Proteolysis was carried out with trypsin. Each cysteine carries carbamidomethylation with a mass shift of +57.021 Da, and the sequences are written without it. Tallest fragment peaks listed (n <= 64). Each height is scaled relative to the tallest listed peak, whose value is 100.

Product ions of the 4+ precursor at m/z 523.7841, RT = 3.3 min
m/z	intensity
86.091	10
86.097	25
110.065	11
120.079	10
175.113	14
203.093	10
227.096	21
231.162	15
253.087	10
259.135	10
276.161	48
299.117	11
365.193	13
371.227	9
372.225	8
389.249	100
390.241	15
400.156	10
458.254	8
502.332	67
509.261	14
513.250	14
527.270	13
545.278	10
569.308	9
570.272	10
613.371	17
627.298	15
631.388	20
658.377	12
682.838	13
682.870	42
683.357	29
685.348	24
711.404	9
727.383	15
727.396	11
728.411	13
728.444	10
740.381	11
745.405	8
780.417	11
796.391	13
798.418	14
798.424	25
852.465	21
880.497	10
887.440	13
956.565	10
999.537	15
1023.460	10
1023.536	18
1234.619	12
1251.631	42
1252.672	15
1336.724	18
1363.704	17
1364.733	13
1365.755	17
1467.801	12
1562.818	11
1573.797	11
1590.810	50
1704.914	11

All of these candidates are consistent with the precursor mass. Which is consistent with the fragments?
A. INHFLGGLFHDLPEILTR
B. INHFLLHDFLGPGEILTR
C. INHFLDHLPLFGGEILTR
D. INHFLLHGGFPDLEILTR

Choose A, INHFLGGLFHDLPEILTR. Tally of matched b and y ions: 12 for A, 7 for B, 8 for C and 7 for D.

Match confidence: 0.99
Fragment ions: 86.097 is immonium L/I, 120.079 is immonium F, 365.193 is b3, 372.225 is y3-NH3, 389.249 is y3, 502.332 is y4, 513.250 is int LFHD, 613.371 is y5-H2O, 631.388 is y5, 682.870 is b12++, 711.404 is y6-NH3, 728.444 is y6, 852.465 is b8, 999.537 is b9, 1234.619 is b11-NH3, 1251.631 is b11, 1336.724 is y11-NH3, 1364.733 is b12, 1467.801 is y13, 1562.818 is a14, 1573.797 is b14-NH3, 1590.810 is b14